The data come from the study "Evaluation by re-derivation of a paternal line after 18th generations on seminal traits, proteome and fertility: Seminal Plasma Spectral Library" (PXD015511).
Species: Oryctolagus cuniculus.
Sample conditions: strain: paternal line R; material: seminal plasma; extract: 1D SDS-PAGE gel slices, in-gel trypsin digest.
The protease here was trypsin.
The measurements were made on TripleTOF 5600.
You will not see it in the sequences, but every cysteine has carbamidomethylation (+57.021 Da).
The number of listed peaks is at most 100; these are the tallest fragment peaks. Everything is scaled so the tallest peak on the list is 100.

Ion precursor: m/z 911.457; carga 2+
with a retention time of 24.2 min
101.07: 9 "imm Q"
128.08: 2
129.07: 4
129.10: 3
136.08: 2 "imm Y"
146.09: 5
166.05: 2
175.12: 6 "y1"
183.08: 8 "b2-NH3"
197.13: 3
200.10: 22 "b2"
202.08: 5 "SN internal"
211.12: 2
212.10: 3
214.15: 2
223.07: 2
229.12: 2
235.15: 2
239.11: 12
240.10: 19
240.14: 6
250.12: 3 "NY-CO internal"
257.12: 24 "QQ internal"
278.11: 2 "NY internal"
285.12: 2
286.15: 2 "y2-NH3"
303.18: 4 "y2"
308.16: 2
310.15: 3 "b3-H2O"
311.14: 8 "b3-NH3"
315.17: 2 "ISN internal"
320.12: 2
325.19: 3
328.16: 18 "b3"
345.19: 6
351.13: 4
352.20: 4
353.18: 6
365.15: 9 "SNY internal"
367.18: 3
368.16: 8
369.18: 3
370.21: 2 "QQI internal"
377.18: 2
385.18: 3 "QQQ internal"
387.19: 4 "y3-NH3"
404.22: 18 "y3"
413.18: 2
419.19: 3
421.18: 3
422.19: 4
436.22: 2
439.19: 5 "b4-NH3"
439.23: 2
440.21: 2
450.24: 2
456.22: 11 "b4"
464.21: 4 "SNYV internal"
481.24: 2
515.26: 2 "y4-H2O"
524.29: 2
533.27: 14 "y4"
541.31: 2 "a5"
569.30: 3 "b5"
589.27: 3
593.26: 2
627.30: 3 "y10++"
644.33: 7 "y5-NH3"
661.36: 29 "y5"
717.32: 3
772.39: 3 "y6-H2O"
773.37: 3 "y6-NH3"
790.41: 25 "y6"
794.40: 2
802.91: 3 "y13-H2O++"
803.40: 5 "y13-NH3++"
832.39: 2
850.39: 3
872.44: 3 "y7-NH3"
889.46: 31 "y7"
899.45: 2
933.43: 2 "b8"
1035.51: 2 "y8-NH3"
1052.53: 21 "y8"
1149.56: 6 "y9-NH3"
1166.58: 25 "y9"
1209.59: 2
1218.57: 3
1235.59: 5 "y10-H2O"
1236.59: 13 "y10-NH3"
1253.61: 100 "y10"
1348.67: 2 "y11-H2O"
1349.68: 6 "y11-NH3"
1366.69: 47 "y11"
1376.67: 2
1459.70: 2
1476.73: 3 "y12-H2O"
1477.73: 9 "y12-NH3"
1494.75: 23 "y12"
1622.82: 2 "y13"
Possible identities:
* AQQQISNYVEKETQR (0.99)
PTMs: none | Formula: C76H124N24O28 | Calculated monoisotopic mass: 1820.9017 Da | Intensity explained: 78% | Cleavages seen: 13 of 14 | Protein match: Serpin domain-containing protein (A0A5F9CUK5) | Location: 175-189 | Order not shown by the fragments: A1-Q2